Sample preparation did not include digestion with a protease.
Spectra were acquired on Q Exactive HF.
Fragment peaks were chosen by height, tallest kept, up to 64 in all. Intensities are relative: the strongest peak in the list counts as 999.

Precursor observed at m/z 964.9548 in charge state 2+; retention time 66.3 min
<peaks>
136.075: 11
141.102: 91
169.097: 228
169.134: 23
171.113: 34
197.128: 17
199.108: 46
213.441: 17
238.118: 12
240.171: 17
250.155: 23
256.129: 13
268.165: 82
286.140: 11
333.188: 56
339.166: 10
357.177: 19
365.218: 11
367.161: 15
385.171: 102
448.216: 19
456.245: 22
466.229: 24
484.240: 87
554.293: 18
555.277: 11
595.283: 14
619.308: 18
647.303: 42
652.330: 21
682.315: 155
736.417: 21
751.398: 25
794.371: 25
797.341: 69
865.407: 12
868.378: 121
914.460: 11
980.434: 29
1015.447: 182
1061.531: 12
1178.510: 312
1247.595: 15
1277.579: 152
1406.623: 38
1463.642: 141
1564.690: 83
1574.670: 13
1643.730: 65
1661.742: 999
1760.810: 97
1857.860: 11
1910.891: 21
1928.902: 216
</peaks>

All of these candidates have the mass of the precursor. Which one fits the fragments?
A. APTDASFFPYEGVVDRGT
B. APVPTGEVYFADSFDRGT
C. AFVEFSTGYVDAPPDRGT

APVPTGEVYFADSFDRGT, choice B. The b and y ion matches total 6 for A, 23 for B and 3 for C.

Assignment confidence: secure
Peak assignments: y15 = 1661.742 | y10 = 1178.510 | b2 = 169.097 | prec = 1928.902 | y9 = 1015.447 | y6 = 682.315 | y11 = 1277.579 | y13 = 1463.642 | y8 = 868.378 | int. PTGE = 385.171 | y16 = 1760.810 | a2 = 141.102 | int. PTGEV = 484.240 | y14 = 1564.690 | b3 = 268.165 | y7 = 797.341 | y15-H2O = 1643.730 | y3 = 333.188 | int. PT = 199.108 | int. PTGEVY = 647.303 | y12 = 1406.623 | int. PT-CO = 171.113 | b8 = 751.398 | int. PV-CO = 169.134 | b3-H2O = 250.155 | b7 = 652.330 | y4 = 448.216 | a3 = 240.171 | int. PV = 197.128 | b12 = 1247.595 | y5 = 595.283 | int. PTG = 256.129 | int. PTG-H2O = 238.118 | b10 = 1061.531 | b9 = 914.460 | Y immonium = 136.075 | y17 = 1857.860 | int. GEV = 286.140 | b4 = 365.218